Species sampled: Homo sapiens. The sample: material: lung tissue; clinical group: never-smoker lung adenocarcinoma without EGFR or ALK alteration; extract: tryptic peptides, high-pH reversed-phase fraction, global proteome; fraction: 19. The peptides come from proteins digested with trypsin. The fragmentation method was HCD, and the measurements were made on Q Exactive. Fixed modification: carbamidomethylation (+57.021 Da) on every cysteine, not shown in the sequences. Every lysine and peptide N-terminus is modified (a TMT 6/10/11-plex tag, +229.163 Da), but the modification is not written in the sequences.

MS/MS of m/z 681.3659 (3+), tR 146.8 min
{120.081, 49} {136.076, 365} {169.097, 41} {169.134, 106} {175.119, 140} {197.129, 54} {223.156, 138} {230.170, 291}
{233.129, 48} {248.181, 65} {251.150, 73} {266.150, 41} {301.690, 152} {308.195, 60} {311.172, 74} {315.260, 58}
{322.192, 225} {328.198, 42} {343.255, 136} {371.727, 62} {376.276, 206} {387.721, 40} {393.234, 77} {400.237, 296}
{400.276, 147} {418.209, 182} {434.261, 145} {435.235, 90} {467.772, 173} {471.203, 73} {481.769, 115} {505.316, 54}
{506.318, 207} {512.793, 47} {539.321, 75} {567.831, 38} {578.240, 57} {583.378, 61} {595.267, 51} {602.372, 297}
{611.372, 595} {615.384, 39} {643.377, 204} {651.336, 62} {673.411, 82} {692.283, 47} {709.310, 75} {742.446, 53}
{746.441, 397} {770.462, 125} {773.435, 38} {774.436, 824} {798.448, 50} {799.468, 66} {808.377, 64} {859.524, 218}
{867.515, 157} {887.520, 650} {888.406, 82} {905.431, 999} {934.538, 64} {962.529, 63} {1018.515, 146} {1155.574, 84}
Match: LGPNYLHIPVNCPYR
Reliability: 99%
Other possibilities: nothing close
Monoisotopic mass: 2041.0770 Da; Precursor mass error: -0.6 ppm; Matched intensity: 64%; Bonds covered: 12 of 14; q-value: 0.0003; Organism: Homo sapiens; Neutral mass: 2041.076 Da
Identified fragments: 175.119 (y1+), 435.235 (y3+), 595.267 (y4+), 709.310 (y5+), 808.377 (y6+), 905.431 (y7+), 1018.515 (y8+), 1155.574 (y9+), 343.255 (b1+), 400.276 (b2+), 611.372 (b4+), 774.436 (b5+), 887.520 (b6+), 512.793 (b7++), 418.209 (y3-NH3+), 578.240 (y4-NH3+), 692.283 (y5-NH3+), 888.406 (y7-NH3+), 315.260 (a1+), 583.378 (a4+), 746.441 (a5+), 859.524 (a6+), 169.134 (internal PV-CO), 197.129 (internal PV), 223.156 (internal LH-CO), 251.150 (internal LH), 311.172 (internal PVN), 471.203 (internal PVNC), 136.076 (Imm-Y), 230.170 (intact tag)